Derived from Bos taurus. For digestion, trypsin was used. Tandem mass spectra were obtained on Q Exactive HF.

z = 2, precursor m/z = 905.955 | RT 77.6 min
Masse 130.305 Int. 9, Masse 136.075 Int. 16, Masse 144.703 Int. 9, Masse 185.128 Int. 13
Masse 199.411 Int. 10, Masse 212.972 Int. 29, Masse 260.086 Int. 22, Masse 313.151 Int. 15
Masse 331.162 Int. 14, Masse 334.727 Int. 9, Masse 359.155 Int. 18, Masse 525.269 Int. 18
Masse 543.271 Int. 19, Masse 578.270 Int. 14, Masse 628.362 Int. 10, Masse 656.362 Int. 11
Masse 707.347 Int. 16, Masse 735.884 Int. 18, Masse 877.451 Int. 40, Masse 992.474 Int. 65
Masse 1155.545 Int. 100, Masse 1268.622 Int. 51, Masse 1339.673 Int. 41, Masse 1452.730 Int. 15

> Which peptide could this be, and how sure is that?
SDGVLALYN(+0.98)GLSASLC(+71.04)R, 99%

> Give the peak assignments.
ion	m/z
y6	707.347
y8	877.451
y9	992.474
y10	1155.545
y10^2	578.270
y11	1268.622
y12	1339.673
y13	1452.730
b3	260.086
b4	359.155
b6	543.271
b7	656.362
b6-18	525.269
a4	331.162
a7	628.362
internal LA	185.128
imm Y	136.075

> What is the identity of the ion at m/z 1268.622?
m/z 1268.622 = y11; the last 11 residues (LYNGLSASLCR), charge 1+.

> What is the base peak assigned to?
The signal at m/z 1155.545 is annotated y10: the last 10 residues (YNGLSASLCR), charge 1+.

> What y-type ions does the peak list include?
y6, y8, y9, y10, y11, y12 and y13.

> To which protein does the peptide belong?
Mitochondrial dicarboxylate carrier (SLC25A10, A0AAA9TQD3), residues 54 to 70.